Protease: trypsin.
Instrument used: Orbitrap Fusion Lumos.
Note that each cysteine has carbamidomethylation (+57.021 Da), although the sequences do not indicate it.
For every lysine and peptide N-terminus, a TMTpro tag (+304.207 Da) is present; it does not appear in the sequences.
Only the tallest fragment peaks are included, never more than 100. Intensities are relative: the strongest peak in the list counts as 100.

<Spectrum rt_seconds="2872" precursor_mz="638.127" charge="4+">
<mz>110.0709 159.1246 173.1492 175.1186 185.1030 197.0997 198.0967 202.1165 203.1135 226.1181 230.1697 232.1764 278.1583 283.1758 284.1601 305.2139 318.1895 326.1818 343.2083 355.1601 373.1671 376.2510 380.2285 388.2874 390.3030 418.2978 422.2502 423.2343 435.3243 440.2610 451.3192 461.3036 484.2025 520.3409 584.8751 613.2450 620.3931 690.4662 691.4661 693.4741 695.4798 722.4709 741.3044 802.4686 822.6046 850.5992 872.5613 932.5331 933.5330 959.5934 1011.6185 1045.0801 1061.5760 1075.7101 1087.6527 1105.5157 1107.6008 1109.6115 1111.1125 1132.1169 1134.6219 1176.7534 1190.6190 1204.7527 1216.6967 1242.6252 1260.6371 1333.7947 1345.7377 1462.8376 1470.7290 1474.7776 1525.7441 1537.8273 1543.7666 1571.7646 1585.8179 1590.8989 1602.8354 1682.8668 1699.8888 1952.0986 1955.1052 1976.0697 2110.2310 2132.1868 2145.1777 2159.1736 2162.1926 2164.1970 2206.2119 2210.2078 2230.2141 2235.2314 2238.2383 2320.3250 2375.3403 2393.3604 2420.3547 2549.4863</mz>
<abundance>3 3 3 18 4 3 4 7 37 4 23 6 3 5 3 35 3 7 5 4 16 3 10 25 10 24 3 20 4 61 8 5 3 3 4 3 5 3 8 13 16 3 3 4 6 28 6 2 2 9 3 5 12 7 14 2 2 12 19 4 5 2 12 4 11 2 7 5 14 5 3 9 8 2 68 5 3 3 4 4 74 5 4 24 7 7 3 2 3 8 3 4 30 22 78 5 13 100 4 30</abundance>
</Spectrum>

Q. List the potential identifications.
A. LKPQEEEQSKPPAR (prob. 0.99)

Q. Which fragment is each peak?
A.
mz,ion
175.1186,y_1
343.2083,y_3
440.2610,y_4
872.5613,y_5
959.5934,y_6
1087.6527,y_7
1216.6967,y_8
1345.7377,y_9
1474.7776,y_10
1602.8354,y_11
1699.8888,y_12
2132.1868,y_13
418.2978,b_1
850.5992,b_2
1075.7101,b_4
1204.7527,b_5
1333.7947,b_6
1462.8376,b_7
1590.8989,b_8
2110.2310,b_10
326.1818,y_3-NH3
422.2502,y_4-H2O
423.2343,y_4-NH3
1585.8179,y_11-NH3
1682.8668,y_12-NH3
390.3030,a_1
822.6046,a_2
1176.7534,a_5
2549.4863,prec
355.1601,int(PQE)
484.2025,int(PQEE)
613.2450,int(PQEEE)
741.3044,int(PQEEEQ)
305.2139,intact tag

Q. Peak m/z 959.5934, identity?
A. m/z 959.5934 represents y_6, namely the last 6 residues (SKPPAR), charge 1+.

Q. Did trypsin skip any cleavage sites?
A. Missed sites: 0.